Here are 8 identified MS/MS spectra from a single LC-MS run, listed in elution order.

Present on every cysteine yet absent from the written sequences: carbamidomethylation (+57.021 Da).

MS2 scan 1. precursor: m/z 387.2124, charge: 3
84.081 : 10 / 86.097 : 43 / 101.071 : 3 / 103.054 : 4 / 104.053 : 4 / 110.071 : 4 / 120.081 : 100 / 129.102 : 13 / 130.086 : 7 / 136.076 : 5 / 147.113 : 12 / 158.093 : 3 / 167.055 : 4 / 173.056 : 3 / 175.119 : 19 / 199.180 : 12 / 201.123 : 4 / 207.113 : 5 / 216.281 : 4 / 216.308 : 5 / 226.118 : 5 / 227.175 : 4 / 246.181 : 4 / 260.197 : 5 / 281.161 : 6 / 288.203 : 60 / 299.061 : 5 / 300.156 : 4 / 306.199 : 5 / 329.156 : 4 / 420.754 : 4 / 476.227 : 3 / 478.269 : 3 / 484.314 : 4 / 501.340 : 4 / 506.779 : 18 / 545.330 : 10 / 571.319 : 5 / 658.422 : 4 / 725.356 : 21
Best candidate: FGDRLPADLR, 0.99
Mods: none | Calculated monoisotopic mass: 1158.6146 Da | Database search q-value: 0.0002 | Observed mass: 1158.615 Da | Stretches of unproven order: P6-D8
Fragment matches: y1 175.119, y2 288.203, y5 571.319, y7(2+) 420.754, y8(2+) 478.269, y9(2+) 506.779, b4 476.227, y1-NH3 158.093, int GD 173.056, int ADL 300.156, int GDR 329.156, immonium L/I 86.097, immonium F 120.081

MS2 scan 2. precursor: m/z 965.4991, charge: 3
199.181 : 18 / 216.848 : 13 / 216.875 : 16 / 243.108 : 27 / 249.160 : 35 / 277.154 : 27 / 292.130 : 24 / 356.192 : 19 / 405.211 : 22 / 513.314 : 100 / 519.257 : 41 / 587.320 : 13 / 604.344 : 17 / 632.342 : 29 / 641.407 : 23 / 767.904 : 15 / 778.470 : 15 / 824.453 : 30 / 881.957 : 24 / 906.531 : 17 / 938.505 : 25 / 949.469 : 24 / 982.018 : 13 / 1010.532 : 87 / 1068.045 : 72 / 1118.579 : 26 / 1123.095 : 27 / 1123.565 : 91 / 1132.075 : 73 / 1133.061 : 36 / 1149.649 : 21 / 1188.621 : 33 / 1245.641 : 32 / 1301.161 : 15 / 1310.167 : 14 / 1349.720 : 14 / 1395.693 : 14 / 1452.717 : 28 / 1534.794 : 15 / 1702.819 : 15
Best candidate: IYQNIQDGSLDLNAAESGVQHKPLAGR, 0.99
Mods: none | Calculated monoisotopic mass: 2893.4682 Da | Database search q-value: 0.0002 | Observed mass: 2893.475 Da | Stretches of unproven order: I1-Y2, N13-A14, A15-E16, S17-V19, P23-R27
Fragment matches: y5 513.314, y6 641.407, y7 778.470, y8 906.531, y11 1149.649, y13 1349.720, y15 1534.794, y15(2+) 767.904, y16(2+) 824.453, y17(2+) 881.957, y18(2+) 938.505, y19(2+) 982.018, y20(2+) 1010.532, y21(2+) 1068.045, y22(2+) 1132.075, y23(2+) 1188.621, y24(2+) 1245.641, b2 277.154, b3 405.211, b4 519.257, b5 632.342, y22-NH3(2+) 1123.565, y25-NH3(2+) 1301.161, a2 249.160, a5 604.344, int QN 243.108, int YQ 292.130, int QNI 356.192

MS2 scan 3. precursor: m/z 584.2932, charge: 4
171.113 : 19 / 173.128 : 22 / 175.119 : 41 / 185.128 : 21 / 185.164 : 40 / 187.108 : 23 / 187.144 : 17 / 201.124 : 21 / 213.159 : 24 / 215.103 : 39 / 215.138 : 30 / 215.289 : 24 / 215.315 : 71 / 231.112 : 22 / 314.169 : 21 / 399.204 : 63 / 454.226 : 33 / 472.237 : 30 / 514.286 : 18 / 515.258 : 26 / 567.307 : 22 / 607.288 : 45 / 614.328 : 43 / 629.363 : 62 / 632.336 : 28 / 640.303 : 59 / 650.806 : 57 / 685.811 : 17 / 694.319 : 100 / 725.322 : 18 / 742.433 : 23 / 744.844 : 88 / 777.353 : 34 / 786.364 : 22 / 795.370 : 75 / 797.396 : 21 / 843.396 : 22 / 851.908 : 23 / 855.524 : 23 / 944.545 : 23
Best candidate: QFGSLVLTTSSGIMDHEEARR, 0.90
Mods: none | Calculated monoisotopic mass: 2333.1434 Da | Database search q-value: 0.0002 | Observed mass: 2333.144 Da | Stretches of unproven order: Q1-V6, G12-D15, H16-R20
Fragment matches: y1 175.119, y6 797.396, y6(2+) 399.204, y10(2+) 607.288, y11(2+) 650.806, y12(2+) 694.319, y13(2+) 744.844, y14(2+) 795.370, y15(2+) 851.908, b6 632.336, y12-NH3(2+) 685.811, y14-H2O(2+) 786.364, y15-NH3(2+) 843.396, b5-H2O 515.258, b6-H2O 614.328, int GI 171.113, int SL-CO 173.128, int LV-CO 185.164, int LT-CO 187.144, int SL 201.124, int LV 213.159, int LT 215.138

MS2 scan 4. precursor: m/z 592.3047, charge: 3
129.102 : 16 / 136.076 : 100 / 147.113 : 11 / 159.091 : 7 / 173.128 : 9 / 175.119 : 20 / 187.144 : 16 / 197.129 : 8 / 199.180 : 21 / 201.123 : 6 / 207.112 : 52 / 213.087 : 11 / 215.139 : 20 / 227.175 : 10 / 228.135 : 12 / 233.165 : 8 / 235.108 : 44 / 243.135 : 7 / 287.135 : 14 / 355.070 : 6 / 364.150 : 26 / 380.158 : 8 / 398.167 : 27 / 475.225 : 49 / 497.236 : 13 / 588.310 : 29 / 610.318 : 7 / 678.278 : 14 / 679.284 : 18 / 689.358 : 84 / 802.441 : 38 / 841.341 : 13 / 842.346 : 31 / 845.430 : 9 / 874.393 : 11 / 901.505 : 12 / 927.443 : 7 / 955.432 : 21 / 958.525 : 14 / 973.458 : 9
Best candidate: AYELPDGQVITIGNER, 0.99
Mods: none | Calculated monoisotopic mass: 1773.8897 Da | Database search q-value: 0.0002 | Observed mass: 1773.892 Da | Stretches of unproven order: A1-Y2, L4-Q8, G13-E15
Fragment matches: y1 175.119, y4 475.225, y5 588.310, y6 689.358, y7 802.441, y8 901.505, b2 235.108, b3 364.150, b8 874.393, b9 973.458, y2-NH3 287.135, a2 207.112, int IT-CO 187.144, int IT-H2O 197.129, int PD 213.087, int IT 215.139, int QV 228.135, int EL 243.135, int PDGQ 398.167, int PDGQV 497.236, int PDGQVI 610.318, immonium Y 136.076

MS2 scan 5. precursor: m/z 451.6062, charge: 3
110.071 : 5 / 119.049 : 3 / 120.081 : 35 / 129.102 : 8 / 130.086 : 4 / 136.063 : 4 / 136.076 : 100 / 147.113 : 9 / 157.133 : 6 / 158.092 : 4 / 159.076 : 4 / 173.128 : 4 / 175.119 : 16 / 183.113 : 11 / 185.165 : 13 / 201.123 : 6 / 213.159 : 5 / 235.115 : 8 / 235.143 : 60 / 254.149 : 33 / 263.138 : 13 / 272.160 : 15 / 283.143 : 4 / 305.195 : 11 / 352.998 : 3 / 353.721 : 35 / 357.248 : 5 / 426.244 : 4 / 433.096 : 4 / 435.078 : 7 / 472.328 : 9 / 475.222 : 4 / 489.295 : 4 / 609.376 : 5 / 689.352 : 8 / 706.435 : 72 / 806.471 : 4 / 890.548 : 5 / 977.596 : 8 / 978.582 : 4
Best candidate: YVISAIPHALLR, 0.99
Mods: none | Calculated monoisotopic mass: 1351.7976 Da | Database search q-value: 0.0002 | Observed mass: 1351.797 Da | Stretches of unproven order: Y1-V2, A5-I6, A9-L11
Fragment matches: y1 175.119, y4 472.328, y5 609.376, y5(2+) 305.195, y6 706.435, y6(2+) 353.721, y8 890.548, y9 977.596, y9(2+) 489.295, b2 263.138, y1-NH3 158.092, a2 235.143, int SA 159.076, int IS-CO 173.128, int IS-H2O 183.113, int VI-CO 185.165, int IS 201.123, int VI 213.159, int ISA-H2O 254.149, int ISA 272.160, immonium H 110.071, immonium Y 136.076

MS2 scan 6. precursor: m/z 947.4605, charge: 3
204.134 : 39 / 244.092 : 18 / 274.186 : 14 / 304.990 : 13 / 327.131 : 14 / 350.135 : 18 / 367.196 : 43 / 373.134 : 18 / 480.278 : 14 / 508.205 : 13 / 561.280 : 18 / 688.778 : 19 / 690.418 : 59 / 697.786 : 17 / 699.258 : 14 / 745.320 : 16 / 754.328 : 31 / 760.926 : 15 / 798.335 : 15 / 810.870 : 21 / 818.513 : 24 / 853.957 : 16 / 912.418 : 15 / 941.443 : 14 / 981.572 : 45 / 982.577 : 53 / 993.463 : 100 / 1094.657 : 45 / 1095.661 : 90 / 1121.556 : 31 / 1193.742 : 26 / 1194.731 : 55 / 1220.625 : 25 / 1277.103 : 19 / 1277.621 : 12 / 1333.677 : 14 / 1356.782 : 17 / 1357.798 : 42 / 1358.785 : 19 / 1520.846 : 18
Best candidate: CKDDEMTHLYTLIVKPDNTYEVR, 0.90
Mods: only the fixed ones | Calculated monoisotopic mass: 2839.3521 Da | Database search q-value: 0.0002 | Observed mass: 2839.360 Da | Stretches of unproven order: C1-T11, P16-E21, V22-R23
Fragment matches: y2 274.186, y8 993.463, y9 1121.556, y9(2+) 561.280, y10 1220.625, b11(2+) 697.786, b12(2+) 754.328, b13(2+) 810.870, b11-H2O(2+) 688.778, b12-H2O(2+) 745.320, precursor-H2O(3+) 941.443, int PDN 327.131, int NTYE 508.205

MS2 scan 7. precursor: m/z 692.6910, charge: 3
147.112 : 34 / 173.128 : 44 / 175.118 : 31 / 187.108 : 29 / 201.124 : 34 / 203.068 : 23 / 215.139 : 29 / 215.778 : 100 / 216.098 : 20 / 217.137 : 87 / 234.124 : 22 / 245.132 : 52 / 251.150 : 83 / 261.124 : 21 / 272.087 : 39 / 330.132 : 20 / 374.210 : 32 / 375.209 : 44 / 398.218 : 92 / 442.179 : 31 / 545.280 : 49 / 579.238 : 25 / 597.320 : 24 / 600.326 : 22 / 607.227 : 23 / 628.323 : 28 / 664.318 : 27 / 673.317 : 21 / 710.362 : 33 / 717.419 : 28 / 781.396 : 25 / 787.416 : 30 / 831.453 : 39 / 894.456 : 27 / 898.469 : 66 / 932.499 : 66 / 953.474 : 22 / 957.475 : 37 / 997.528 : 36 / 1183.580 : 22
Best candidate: MLVDDVGDVTVTNDGATILK, 0.90
Mods: none | Calculated monoisotopic mass: 2075.0456 Da | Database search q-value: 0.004 | Observed mass: 2075.051 Da | Stretches of unproven order: M1-L2, V3-V6, G7-V11, D14-L19
Fragment matches: y1 147.112, y7 717.419, y8 831.453, y9 932.499, b2 245.132, b6 673.317, a2 217.137

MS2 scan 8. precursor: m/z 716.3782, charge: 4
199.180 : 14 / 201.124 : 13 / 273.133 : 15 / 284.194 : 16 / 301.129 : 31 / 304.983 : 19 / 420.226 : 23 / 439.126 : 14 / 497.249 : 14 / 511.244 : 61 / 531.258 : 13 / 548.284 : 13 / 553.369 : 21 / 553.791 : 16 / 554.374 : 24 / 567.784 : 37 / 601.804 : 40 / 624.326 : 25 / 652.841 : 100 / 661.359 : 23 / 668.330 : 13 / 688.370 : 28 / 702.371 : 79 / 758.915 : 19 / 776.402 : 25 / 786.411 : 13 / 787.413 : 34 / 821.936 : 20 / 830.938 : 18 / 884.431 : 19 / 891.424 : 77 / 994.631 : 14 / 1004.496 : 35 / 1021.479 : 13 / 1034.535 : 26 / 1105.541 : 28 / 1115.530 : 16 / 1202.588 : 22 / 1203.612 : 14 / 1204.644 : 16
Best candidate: HYLDQLNHILGVLGSPTLDDLQCIK, 0.99
Mods: only the fixed ones | Calculated monoisotopic mass: 2861.4746 Da | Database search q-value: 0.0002 | Observed mass: 2861.484 Da | Stretches of unproven order: H1-Y2, L3-N7, C23-K25
Fragment matches: y3 420.226, y4 548.284, y5 661.359, y6 776.402, y7 891.424, y8 1004.496, y9 1105.541, y10 1202.588, y10(2+) 601.804, b2 301.129, b7 884.431, b8 1021.479, b8(2+) 511.244, b9(2+) 567.784, b10(2+) 624.326, b11(2+) 652.841, b12(2+) 702.371, b13(2+) 758.915, b14(2+) 787.413, b15(2+) 830.938, y4-NH3 531.258, b15-H2O(2+) 821.936, a2 273.133, int ILG 284.194

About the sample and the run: Proteolytic enzyme: trypsin. These are HCD spectra acquired on Q Exactive HF-X.